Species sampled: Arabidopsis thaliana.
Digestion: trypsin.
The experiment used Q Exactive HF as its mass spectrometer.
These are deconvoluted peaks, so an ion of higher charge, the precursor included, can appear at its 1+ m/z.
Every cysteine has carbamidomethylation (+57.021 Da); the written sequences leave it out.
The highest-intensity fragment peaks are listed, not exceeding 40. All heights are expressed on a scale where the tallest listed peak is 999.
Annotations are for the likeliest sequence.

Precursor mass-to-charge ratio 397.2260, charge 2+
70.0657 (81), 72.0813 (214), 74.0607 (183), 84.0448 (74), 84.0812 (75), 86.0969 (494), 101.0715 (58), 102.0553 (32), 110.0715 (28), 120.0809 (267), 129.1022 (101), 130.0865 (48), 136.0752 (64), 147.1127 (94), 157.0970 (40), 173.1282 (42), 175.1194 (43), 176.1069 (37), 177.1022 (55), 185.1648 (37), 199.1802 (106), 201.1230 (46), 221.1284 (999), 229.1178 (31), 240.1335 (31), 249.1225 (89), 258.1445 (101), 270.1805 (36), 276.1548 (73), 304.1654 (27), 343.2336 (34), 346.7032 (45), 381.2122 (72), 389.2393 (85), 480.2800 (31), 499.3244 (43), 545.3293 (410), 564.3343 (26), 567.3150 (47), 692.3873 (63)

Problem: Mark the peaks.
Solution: 147.1127 y1 | 276.1548 y2 | 389.2393 y3 | 545.3293 y5 | 346.7032 y6²⁺ | 249.1225 b2 | 129.1022 y1-H2O | 130.0865 y1-NH3 | 258.1445 y2-H2O | 74.0607 a1 | 221.1284 a2 | 157.0970 int GV | 270.1805 int GVL | 304.1654 int FGV | 72.0813 imm. V | 84.0812 imm. K-NH3 | 86.0969 imm. L/I | 120.0809 imm. F

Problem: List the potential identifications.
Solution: TFGVLT[+27.9949]K
How sure: fairly high, 90%

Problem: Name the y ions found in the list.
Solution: y1, y2, y3, y5 and y6.

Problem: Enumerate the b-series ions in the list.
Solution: b2.

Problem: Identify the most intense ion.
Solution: You are looking at a2 at m/z 221.1284, which corresponds to the first 2 residues (TF), charge 1+, minus CO.